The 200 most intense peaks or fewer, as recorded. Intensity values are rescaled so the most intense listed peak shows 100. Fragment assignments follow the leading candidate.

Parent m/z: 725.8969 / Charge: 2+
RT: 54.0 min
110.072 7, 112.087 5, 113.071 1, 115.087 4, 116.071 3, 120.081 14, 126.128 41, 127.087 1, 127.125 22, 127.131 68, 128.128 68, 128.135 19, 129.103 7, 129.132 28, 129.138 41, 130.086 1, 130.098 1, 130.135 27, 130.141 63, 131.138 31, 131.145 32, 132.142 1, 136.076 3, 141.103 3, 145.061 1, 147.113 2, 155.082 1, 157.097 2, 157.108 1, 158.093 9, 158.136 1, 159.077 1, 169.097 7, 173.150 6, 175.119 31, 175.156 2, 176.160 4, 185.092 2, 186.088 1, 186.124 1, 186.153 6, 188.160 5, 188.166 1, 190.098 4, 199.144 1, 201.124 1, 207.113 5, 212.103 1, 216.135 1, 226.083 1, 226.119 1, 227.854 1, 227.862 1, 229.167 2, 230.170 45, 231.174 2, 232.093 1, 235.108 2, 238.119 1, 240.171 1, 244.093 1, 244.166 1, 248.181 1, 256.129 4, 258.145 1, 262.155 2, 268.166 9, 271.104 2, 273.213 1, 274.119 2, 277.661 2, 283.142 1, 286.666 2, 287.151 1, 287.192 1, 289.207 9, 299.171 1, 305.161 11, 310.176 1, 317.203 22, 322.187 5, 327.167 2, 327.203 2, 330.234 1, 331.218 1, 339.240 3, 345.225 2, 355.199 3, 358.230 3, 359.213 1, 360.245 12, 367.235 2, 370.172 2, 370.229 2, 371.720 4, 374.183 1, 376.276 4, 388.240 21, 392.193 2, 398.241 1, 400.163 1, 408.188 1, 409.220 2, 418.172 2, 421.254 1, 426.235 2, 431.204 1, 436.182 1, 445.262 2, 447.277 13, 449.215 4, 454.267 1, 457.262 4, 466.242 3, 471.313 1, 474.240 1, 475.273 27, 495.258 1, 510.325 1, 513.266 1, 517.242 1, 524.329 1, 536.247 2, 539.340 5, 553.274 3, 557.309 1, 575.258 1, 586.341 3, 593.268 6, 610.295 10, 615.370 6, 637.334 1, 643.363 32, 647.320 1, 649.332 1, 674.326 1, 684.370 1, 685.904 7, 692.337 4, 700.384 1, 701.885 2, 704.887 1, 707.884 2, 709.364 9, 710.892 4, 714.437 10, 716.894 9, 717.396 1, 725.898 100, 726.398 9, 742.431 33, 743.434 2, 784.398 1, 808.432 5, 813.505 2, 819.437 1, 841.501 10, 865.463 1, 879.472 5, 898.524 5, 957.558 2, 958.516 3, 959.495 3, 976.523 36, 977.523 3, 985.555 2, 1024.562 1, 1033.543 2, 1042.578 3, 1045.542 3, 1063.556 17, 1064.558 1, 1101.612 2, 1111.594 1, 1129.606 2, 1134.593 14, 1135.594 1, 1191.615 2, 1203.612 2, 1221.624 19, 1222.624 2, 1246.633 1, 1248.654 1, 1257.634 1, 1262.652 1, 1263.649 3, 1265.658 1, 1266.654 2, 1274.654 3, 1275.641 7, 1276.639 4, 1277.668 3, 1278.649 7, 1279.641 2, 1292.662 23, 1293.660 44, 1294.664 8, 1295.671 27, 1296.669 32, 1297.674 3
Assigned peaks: 175.119 (y1 +R); 322.187 (y2 +F); 409.220 (y3 +S); 466.242 (y4 +G); 553.274 (y5 +S); 610.295 (y6 +G); 709.364 (y7 +V); 808.432 (y8 +V); 879.472 (y9 +A); 976.523 (y10 +P); 1063.556 (y11 +S); 1134.593 (y12 +A); 317.203 (b1 +[+229.1629]-S); 388.240 (b2 +A); 475.273 (b3 +S); 643.363 (b5 +PA); 742.431 (b6 +V); 841.501 (b7 +V); 898.524 (b8 +G); 985.555 (b9 +S); 1042.578 (b10 +G); 1129.606 (b11 +S); 157.108 (y1-H2O); 158.093 (y1-NH3); 305.161 (y2-NH3); 392.193 (y3-NH3); 449.215 (y4-NH3); 536.247 (y5-NH3); 593.268 (y6-NH3); 692.337 (y7-NH3); 958.516 (y10-H2O); 959.495 (y10-NH3); 1045.542 (y11-H2O); 370.229 (b2-H2O); 457.262 (b3-H2O); 1024.562 (b10-H2O); 1111.594 (b11-H2O); 289.207 (a1); 360.245 (a2); 447.277 (a3); 615.370 (a5); 714.437 (a6); 813.505 (a7); 957.558 (a9); 1101.612 (a11); 716.894 (precursor-H2O++); 725.898 (precursor++); 129.103 (int. VG-CO); 141.103 (int. PA-CO); 145.061 (int. GS); 157.097 (int. VG); 159.077 (int. AS); 169.097 (int. PA); 185.092 (int. SP); 199.144 (int. VV); 207.113 (int. SF-CO); 232.093 (int. SGS); 235.108 (int. SF); 238.119 (int. ASP-H2O); 256.129 (int. ASP); 268.166 (int. PAV); 327.167 (int. ASPA); 327.203 (int. AVVG); 355.199 (int. SPAV); 367.235 (int. PAVV); 112.087 (R-NH3 immonium); 120.081 (F immonium); 230.170 (whole tag); 126.128 (reporter ion); 127.125 (reporter ion); 127.131 (reporter ion); 128.128 (reporter ion); 128.135 (reporter ion); 129.132 (reporter ion); 129.138 (reporter ion); 130.135 (reporter ion); 130.141 (reporter ion); 131.138 (reporter ion); 131.145 (reporter ion); 132.142 (reporter ion M+1); 231.174 (whole tag M+1); 717.396 (precursor-H2O++ M+1); 726.398 (precursor++ M+1); 743.434 (b6 M+1); 977.523 (y10 M+1); 1064.558 (y11 M+1); 1135.594 (y12 M+1)
Possible sequences:
- [+229.1629]-SASPAVVGSGSFR - 0.99
Modified residues: a TMT 6/10/11-plex tag on the N-terminus
Elemental formula: C60[13C]4H104N17[15N]O20
Mass error: +0.9 ppm
Taxon: Drosophila melanogaster
Observed mass: 1449.779 Da

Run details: Organism of origin: Drosophila melanogaster. Peptides were generated by digestion with trypsin. Acquired with HCD fragmentation.